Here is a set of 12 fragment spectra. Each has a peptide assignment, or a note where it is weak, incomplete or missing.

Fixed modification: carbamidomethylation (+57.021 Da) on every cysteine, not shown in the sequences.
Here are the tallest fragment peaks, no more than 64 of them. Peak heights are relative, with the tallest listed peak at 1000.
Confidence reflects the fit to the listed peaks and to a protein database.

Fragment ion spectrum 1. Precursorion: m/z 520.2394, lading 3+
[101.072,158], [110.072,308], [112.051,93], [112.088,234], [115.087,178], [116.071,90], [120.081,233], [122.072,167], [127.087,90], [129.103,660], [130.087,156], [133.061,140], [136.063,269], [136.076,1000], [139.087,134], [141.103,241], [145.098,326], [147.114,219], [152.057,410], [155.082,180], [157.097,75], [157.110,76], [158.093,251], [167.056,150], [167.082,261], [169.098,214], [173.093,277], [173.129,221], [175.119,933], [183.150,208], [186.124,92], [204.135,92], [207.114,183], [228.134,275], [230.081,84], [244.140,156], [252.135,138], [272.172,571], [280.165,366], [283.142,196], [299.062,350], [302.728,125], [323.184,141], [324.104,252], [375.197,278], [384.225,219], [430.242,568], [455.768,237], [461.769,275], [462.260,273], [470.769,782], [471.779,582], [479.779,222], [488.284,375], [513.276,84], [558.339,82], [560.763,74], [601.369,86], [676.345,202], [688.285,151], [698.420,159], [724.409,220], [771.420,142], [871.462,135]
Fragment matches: [(175.119, "y1 +R"), (430.242, "y4 +PAS"), (324.104, "b2 +RS[Phospho]"), (157.110, "y1-H2O"), (158.093, "y1-NH3"), (244.140, "y2-H2O"), (207.114, "y4-NH3²⁺"), (513.276, "y5-CH4SO"), (676.345, "y6-CH4SO"), (323.184, "b3-H3PO4"), (688.285, "b6-H2O"), (112.088, "imm. R-NH3"), (136.076, "imm. Y")]
Best candidate: RS[Phospho]PPSTIYM[Oxidation]PASR - 0.40 / RSPPS[Phospho]TIYM[Oxidation]PASR - 0.25 / RSPPST[Phospho]IYM[Oxidation]PASR - 0.20
These differ only in where the modification sits.

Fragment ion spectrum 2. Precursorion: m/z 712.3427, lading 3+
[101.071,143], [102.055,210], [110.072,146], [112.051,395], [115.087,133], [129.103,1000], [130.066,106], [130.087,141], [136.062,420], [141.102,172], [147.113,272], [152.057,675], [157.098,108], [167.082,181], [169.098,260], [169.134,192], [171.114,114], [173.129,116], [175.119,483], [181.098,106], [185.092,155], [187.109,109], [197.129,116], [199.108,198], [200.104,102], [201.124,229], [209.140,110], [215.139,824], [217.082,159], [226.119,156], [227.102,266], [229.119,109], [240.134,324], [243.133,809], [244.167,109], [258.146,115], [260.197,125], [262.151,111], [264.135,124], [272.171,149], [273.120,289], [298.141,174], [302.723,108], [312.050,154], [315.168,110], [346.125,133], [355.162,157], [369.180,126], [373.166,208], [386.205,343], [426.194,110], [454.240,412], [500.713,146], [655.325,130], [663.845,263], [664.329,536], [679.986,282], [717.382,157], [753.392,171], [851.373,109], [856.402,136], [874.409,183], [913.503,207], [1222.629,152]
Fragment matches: [(147.113, "y1 +K"), (260.197, "y2 +I"), (717.382, "y6"), (913.503, "y8 +PV"), (243.133, "b2 +IE"), (129.103, "y1-H2O"), (130.087, "y1-NH3"), (1222.629, "y11-H3PO4"), (215.139, "a2"), (101.071, "imm. Q"), (102.055, "imm. E")]
Best candidate: IEVSEEKPET[Phospho]PVAQEEIK - 0.80 / IEVS[Phospho]EEKPETPVAQEEIK - 0.05
These differ only in where the modification sits.

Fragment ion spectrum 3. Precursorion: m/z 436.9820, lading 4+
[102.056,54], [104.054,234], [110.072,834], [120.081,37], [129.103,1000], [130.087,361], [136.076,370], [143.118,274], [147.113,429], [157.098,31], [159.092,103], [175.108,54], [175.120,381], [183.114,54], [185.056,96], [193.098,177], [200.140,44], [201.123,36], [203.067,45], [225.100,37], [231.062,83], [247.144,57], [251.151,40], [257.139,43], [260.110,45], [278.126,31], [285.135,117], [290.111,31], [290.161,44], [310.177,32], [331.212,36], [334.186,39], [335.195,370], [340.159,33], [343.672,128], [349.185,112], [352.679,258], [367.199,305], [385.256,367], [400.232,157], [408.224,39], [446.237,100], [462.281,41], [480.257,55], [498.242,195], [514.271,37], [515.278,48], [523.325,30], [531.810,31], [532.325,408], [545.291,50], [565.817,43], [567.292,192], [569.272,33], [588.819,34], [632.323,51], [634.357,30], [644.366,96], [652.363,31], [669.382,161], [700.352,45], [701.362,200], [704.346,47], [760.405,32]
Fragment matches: [(147.113, "y1 +K"), (310.177, "y2 +Y"), (367.199, "y3 +G"), (498.242, "y4 +M"), (569.272, "y5 +A"), (408.224, "y15⁴⁺"), (231.062, "b2 +DD"), (446.237, "b8²⁺"), (588.819, "b11²⁺ +LTA"), (129.103, "y1-H2O"), (130.087, "y1-NH3"), (349.185, "y3-H2O"), (203.067, "a2"), (334.186, "internal PVH"), (462.281, "internal KPVH"), (104.054, "imm. M"), (110.072, "imm. H"), (136.076, "imm. Y")]
Best candidate: DDAKKPVHLTAAMGYK - 0.90

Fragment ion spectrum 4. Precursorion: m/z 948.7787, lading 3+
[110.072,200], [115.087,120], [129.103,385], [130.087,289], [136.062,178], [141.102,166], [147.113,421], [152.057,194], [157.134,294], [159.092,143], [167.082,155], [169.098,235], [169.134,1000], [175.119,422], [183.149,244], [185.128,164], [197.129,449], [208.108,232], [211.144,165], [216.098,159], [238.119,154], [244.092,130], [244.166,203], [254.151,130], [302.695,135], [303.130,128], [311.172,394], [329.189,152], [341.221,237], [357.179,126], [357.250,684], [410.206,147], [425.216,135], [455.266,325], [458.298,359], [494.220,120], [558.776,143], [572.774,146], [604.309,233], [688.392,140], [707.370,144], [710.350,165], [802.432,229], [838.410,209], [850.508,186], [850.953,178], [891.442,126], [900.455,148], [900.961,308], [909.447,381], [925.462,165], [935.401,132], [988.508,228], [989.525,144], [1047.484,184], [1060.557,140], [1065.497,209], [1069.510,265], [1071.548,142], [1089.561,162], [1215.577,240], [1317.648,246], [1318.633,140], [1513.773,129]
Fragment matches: [(147.113, "y1 +K"), (357.250, "y3 +PI"), (458.298, "y4 +T"), (688.392, "y6 +TE"), (802.432, "y7 +N"), (988.508, "y8 +W"), (1089.561, "y9 +T"), (1317.648, "y11 +NN"), (1513.773, "y13 +PV"), (185.128, "b2 +AL"), (710.350, "b7"), (838.410, "b8 +Q"), (909.447, "b9 +A"), (129.103, "y1-H2O"), (130.087, "y1-NH3"), (1071.548, "y9-H2O"), (891.442, "b9-H2O"), (1065.497, "b11-H3PO4"), (157.134, "a2"), (311.172, "internal PVN"), (425.216, "internal PVNN"), (110.072, "imm. H"), (159.092, "imm. W")]
Best candidate: ALGTTHEQASS[Phospho]PAPVNNTWNTETPIK - 0.75 / ALGTTHEQAS[Phospho]SPAPVNNTWNTETPIK - 0.20
These differ only in where the modification sits.

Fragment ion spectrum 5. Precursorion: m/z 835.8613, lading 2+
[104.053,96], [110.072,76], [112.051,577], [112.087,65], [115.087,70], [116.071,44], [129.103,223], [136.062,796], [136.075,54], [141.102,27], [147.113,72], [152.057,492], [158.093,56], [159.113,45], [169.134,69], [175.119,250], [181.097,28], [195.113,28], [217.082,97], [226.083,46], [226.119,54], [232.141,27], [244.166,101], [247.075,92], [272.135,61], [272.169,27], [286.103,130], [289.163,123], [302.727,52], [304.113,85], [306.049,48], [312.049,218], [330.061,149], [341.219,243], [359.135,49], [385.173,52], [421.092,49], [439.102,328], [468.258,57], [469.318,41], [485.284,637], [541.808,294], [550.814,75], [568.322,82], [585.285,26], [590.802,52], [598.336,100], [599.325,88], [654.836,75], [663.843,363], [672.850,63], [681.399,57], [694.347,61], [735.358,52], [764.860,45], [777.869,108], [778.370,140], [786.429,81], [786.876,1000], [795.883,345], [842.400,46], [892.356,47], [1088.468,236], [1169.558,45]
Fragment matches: [(175.119, "y1 +R"), (232.141, "y2 +G"), (289.163, "y3 +G"), (485.284, "y5 +PV"), (590.802, "y11²⁺"), (247.075, "b2 +MD"), (892.356, "b8"), (158.093, "y1-NH3"), (272.135, "y3-NH3"), (468.258, "y5-NH3"), (568.322, "y6-H3PO4"), (681.399, "y7-H3PO4"), (541.808, "y11-H3PO4²⁺"), (599.325, "y12-H3PO4²⁺"), (663.843, "y13-H3PO4²⁺"), (1088.468, "b10-H3PO4"), (786.876, "parent-H3PO4²⁺"), (286.103, "internal DST-H2O"), (304.113, "internal DST"), (104.053, "imm. M"), (112.087, "imm. R-NH3")]
Best candidate: MDEDSTGRLT[Phospho]PVGGR - 0.98

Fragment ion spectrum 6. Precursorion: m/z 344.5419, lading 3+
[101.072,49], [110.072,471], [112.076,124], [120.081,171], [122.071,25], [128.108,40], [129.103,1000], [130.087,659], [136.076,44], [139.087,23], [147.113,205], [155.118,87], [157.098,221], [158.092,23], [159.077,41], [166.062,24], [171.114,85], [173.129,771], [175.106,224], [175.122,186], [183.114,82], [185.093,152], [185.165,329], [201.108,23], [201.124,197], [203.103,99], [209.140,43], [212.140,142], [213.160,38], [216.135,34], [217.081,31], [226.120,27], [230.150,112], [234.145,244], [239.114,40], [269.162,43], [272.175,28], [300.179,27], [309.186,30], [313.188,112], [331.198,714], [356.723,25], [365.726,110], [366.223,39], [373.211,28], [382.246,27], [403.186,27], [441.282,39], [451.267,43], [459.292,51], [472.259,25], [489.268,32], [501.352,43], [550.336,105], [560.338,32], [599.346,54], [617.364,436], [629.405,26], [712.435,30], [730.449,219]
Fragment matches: [(147.113, "y1 +K"), (234.145, "y2 +S"), (331.198, "y3 +P"), (459.292, "y4 +K"), (230.150, "y4²⁺"), (560.338, "y5 +T"), (617.364, "y6 +G"), (309.186, "y6²⁺"), (730.449, "y7 +L"), (365.726, "y7²⁺"), (203.103, "b2 +TT"), (129.103, "y1-H2O"), (130.087, "y1-NH3"), (216.135, "y2-H2O"), (313.188, "y3-H2O"), (157.098, "y3-H2O²⁺"), (441.282, "y4-H2O"), (599.346, "y6-H2O"), (300.179, "y6-H2O²⁺"), (712.435, "y7-H2O"), (356.723, "y7-H2O²⁺"), (185.093, "b2-H2O"), (175.106, "a2"), (159.077, "internal GT"), (171.114, "internal LG"), (173.129, "internal TV-CO"), (183.114, "internal TV-H2O"), (185.165, "internal VL-CO"), (201.124, "internal TV"), (213.160, "internal VL")]
Best candidate: TTVLGTKPSK - 0.99

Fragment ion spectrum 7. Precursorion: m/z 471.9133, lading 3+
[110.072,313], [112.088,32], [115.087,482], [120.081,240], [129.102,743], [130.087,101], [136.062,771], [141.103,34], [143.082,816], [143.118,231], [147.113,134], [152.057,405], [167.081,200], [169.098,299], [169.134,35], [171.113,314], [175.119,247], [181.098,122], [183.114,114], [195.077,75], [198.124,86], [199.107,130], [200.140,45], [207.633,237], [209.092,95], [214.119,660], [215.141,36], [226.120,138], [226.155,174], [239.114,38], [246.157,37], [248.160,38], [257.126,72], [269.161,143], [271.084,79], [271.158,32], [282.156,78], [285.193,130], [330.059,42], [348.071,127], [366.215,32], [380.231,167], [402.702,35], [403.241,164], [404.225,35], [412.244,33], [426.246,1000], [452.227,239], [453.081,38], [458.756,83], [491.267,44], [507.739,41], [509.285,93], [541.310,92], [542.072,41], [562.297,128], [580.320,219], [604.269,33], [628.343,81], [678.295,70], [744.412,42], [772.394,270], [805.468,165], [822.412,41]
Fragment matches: [(175.119, "y1 +R"), (426.246, "y4 +PPG"), (678.295, "y6 +AT[Phospho]"), (452.227, "y8²⁺ +PK"), (143.082, "b2 +AA"), (214.119, "b3 +A"), (509.285, "y5-H3PO4"), (580.320, "y6-H3PO4"), (805.468, "y8-H3PO4"), (403.241, "y8-H3PO4²⁺"), (115.087, "a2"), (112.088, "imm. R-NH3")]
Best candidate: AAAVPTPKAT[Phospho]PPGR - 0.99

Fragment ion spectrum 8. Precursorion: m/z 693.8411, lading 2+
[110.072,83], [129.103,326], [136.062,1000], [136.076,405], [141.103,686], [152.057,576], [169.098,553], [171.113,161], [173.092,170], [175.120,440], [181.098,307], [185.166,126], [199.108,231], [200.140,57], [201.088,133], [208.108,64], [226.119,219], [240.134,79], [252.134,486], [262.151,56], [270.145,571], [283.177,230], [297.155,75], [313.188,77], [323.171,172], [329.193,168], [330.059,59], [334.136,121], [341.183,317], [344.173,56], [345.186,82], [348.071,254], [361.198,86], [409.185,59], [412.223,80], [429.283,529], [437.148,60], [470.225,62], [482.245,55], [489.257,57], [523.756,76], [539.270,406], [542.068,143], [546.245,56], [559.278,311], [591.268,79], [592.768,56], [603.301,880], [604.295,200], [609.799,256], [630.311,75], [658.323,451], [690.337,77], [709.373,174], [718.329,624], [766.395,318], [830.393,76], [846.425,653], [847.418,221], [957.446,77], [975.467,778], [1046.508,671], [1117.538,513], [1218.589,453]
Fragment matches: [(175.120, "y1 +R"), (361.198, "y2 +W"), (489.257, "y3 +Q"), (603.301, "y4 +N"), (718.329, "y5 +D"), (846.425, "y6 +K"), (975.467, "y7 +E"), (1046.508, "y8 +A"), (523.756, "y8²⁺"), (1117.538, "y9 +A"), (559.278, "y9²⁺"), (1218.589, "y10 +T"), (609.799, "y10²⁺"), (658.323, "y11²⁺ +P"), (169.098, "b2 +AP"), (270.145, "b3 +T"), (341.183, "b4 +A"), (412.223, "b5 +A"), (344.173, "y2-NH3"), (957.446, "y7-H2O"), (252.134, "b3-H2O"), (323.171, "b4-H2O"), (141.103, "a2"), (313.188, "a4"), (171.113, "internal PT-CO"), (173.092, "internal TA"), (181.098, "internal PT-H2O"), (199.108, "internal PT"), (201.088, "internal AE"), (470.225, "internal PTAAE")]
Best candidate: APTAAEKDNQWR - 0.99

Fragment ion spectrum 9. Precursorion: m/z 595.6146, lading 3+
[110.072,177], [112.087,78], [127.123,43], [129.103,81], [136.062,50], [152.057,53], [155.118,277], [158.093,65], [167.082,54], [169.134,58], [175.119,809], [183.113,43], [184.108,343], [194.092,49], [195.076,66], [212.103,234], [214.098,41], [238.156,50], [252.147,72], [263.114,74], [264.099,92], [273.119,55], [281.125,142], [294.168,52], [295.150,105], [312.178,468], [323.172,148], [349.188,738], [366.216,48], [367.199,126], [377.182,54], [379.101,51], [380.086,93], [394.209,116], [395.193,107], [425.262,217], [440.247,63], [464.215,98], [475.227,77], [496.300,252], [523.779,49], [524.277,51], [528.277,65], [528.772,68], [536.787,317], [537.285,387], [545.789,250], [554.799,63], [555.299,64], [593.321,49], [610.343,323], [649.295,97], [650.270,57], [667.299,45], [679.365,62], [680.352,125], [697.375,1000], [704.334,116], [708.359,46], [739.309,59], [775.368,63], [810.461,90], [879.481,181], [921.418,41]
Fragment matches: [(175.119, "y1 +R"), (475.227, "y4 +GNE"), (704.334, "y7 +GTA"), (775.368, "y8 +A"), (739.309, "b7"), (158.093, "y1-NH3"), (650.270, "b6-H2O"), (921.418, "b9-H2O"), (112.087, "imm. R-NH3")]
Best candidate: RAS[Phospho]TATALSAAGTAGNER - 0.65 / RAST[Phospho]ATALSAAGTAGNER - 0.20 / RASTAT[Phospho]ALSAAGTAGNER - 0.05
These differ only in where the modification sits.

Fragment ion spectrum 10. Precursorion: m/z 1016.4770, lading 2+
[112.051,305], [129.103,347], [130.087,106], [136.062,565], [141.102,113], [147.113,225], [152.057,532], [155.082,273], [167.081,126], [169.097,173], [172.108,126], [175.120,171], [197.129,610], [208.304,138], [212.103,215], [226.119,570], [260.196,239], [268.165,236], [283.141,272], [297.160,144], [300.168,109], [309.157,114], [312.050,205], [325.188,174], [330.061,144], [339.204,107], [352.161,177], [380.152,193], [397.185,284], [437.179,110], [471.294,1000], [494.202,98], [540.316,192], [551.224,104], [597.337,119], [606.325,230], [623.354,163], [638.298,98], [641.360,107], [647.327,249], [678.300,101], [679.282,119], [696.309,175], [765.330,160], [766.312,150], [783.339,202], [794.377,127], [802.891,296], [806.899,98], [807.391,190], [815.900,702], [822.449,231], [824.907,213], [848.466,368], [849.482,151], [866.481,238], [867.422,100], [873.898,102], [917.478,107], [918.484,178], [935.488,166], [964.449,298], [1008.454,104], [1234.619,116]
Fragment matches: [(147.113, "y1 +K"), (260.196, "y2 +L"), (471.294, "y4 +PN"), (638.298, "y5 +S[Phospho]"), (964.449, "y9"), (873.898, "y20²⁺"), (129.103, "y1-H2O"), (130.087, "y1-NH3"), (540.316, "y5-H3PO4"), (641.360, "y6-H3PO4"), (866.481, "y9-H3PO4"), (824.907, "y20-H3PO4²⁺"), (197.129, "b2-H2O"), (268.165, "b3-H2O"), (226.119, "internal APG"), (283.141, "internal PGAG"), (325.188, "internal PNL"), (397.185, "internal PGAGN")]
Best candidate: LTAPGAGNGGGGASPGATS[Phospho]PNLK - 0.90

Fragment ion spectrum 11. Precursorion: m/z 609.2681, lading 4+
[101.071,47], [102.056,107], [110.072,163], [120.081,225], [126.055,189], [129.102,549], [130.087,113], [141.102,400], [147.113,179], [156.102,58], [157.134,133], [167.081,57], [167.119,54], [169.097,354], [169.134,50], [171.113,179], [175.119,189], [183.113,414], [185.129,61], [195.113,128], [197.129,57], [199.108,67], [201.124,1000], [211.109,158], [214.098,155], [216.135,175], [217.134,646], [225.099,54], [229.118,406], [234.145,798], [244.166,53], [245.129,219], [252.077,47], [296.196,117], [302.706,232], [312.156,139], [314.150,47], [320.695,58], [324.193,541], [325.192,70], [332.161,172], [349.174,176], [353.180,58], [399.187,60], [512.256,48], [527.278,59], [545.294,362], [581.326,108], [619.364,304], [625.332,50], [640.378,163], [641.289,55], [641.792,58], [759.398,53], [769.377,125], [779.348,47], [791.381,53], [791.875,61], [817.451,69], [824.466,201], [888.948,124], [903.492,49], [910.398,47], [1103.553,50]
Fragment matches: [(147.113, "y1 +K"), (234.145, "y2 +S"), (349.174, "y3 +D"), (545.294, "y5 +PV"), (903.492, "y8 +RTT"), (229.118, "b2 +EV"), (129.102, "y1-H2O"), (130.087, "y1-NH3"), (216.135, "y2-H2O"), (527.278, "y5-H2O"), (211.109, "b2-H2O"), (324.193, "b3-H2O"), (102.056, "a1"), (201.124, "a2"), (141.102, "internal AP-CO"), (157.134, "internal LA-CO"), (169.097, "internal AP"), (169.134, "internal PV-CO"), (171.113, "internal TP-CO"), (185.129, "internal LA"), (197.129, "internal PV"), (199.108, "internal TP"), (217.134, "internal PF-CO"), (245.129, "internal PF"), (312.156, "internal PVD"), (399.187, "internal PVDS"), (110.072, "imm. H"), (120.081, "imm. F")]
Best candidate: EVLAPFS[Phospho]MS[Phospho]HTNGRTTPVDSK - 0.30 / EVLAPFS[Phospho]MSHT[Phospho]NGRTTPVDSK - 0.15 / EVLAPFS[Phospho]MSHTNGRTT[Phospho]PVDSK - 0.10 / EVLAPFSMS[Phospho]HT[Phospho]NGRTTPVDSK - 0.10
These differ only in where the modification sits.

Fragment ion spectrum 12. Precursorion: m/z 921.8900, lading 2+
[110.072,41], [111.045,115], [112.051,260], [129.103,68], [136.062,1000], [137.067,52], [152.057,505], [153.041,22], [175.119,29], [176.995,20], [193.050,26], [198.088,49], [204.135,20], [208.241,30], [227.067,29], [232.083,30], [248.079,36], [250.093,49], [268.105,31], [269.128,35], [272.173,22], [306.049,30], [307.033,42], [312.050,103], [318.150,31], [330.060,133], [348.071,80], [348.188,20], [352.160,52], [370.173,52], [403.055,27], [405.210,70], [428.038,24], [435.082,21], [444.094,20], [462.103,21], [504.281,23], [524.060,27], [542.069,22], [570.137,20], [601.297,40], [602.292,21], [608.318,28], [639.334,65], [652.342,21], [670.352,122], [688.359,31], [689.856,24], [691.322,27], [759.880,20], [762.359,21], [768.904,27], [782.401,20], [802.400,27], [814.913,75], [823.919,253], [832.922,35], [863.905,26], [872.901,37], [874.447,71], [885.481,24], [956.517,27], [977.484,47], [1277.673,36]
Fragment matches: [(204.135, "y2 +GK"), (348.188, "y4 +GS"), (405.210, "y5 +G"), (504.281, "y6 +V"), (129.103, "y1-H2O"), (670.352, "y8-H3PO4"), (885.481, "y10-H3PO4"), (956.517, "y11-H3PO4"), (1277.673, "y14-H3PO4"), (639.334, "y14-H3PO4²⁺"), (689.856, "y15-H3PO4²⁺"), (782.401, "y18-H3PO4²⁺"), (198.088, "b3-H3PO4"), (269.128, "b4-H3PO4"), (370.173, "b5-H3PO4"), (691.322, "b8-H3PO4"), (762.359, "b9-H3PO4"), (977.484, "b11-H3PO4"), (872.901, "parent-H3PO4²⁺"), (110.072, "imm. H")]
Best candidate: T[Phospho]GGATPSHASKPS[Phospho]VGGSGK - 0.85 / T[Phospho]GGATPSHAS[Phospho]KPSVGGSGK - 0.15
These differ only in where the modification sits.

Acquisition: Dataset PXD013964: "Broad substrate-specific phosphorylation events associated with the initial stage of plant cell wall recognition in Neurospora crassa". Sample source (organism): Neurospora crassa. Protease for the digest: trypsin. Analysis was carried out on Q Exactive.